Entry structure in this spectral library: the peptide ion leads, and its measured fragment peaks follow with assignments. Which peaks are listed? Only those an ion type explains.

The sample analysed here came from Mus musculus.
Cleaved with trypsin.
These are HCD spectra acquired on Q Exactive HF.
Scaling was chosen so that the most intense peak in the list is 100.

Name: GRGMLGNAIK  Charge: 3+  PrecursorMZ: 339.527
- 129.102 <69> y1-H2O
- 130.086 <51> y1-NH3
- 147.113 <78> y1
- 197.104 <12> b2-NH3
- 243.109 <58> int. GNA
- 258.145 <27> b5²⁺
- 260.197 <37> y2
- 271.151 <30> b3
- 331.233 <25> y3
- 356.193 <16> int. LGNA
- 374.196 <68> a4
- 402.192 <100> b4
- 445.276 <15> y4
- 485.272 <16> y5-NH3
- 502.299 <76> y5
- 572.298 <15> b6
- 615.381 <16> y6
How sure: 0.99

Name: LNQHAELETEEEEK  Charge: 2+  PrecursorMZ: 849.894
- 101.071 <29> imm(Q)
- 102.056 <14> imm(E)
- 110.072 <21> imm(H)
- 129.102 <21> y1-H2O
- 130.087 <18> y1-NH3
- 147.113 <40> y1
- 228.135 <28> b2
- 258.145 <29> y2-H2O
- 259.094 <13> int. EE
- 276.156 <42> y2
- 356.194 <27> b3
- 387.186 <26> y3-H2O
- 405.199 <21> y3
- 465.257 <28> a4
- 493.253 <37> b4
- 534.242 <17> y4
- 564.287 <31> b5
- 663.283 <16> y5
- 672.303 <64> y11²⁺
- 693.334 <24> b6
- 727.318 <19> y12-H2O²⁺
- 727.822 <34> y12-NH3²⁺
- 764.327 <25> y6
- 793.354 <22> y13²⁺
- 806.417 <22> b7
- 841.382 <37> prec-NH3²⁺
- 893.373 <33> y7
- 935.461 <21> b8
- 1006.453 <44> y8
- 1135.500 <54> y9
- 1206.535 <100> y10
- 1294.588 <19> b11
- 1343.592 <55> y11
- 1552.693 <17> b13
How sure: 0.99